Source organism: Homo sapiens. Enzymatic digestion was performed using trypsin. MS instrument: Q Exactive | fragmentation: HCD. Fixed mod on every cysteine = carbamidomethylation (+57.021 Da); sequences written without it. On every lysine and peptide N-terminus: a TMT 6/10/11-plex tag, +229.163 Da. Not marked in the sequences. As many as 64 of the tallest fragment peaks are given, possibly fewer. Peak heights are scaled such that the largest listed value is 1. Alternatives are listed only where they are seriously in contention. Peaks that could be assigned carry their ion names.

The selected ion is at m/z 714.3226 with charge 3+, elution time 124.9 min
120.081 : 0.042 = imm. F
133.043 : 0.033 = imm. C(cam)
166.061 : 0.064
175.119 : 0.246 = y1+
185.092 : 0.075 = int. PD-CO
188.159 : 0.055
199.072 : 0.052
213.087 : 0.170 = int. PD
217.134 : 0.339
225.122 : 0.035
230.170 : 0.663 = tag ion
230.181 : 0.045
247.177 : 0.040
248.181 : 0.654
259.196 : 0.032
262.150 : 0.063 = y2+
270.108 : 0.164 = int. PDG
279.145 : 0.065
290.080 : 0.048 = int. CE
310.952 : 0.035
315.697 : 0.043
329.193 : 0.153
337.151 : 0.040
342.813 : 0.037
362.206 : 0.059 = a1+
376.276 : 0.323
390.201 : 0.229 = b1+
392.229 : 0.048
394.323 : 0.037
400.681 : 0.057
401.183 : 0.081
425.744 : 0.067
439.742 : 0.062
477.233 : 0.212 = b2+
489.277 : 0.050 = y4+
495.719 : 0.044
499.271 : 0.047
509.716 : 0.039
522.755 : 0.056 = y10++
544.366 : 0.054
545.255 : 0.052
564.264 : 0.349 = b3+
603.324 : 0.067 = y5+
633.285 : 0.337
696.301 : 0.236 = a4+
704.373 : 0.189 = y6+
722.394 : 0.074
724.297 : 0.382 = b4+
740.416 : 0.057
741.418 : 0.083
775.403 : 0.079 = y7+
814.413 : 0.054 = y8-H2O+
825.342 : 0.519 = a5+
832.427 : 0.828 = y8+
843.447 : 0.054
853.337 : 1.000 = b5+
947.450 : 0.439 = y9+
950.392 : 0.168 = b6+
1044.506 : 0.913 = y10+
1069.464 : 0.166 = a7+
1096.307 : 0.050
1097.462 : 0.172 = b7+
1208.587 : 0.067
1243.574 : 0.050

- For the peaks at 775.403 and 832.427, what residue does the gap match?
  The peaks are 57.024 apart, matching glycine (G) with residue mass 57.021.

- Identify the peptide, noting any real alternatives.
  CSSCEPFPDGATNNLSR - 0.99

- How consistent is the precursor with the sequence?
  From the calculated m/z, 714.3245, an error of -2.6 ppm follows.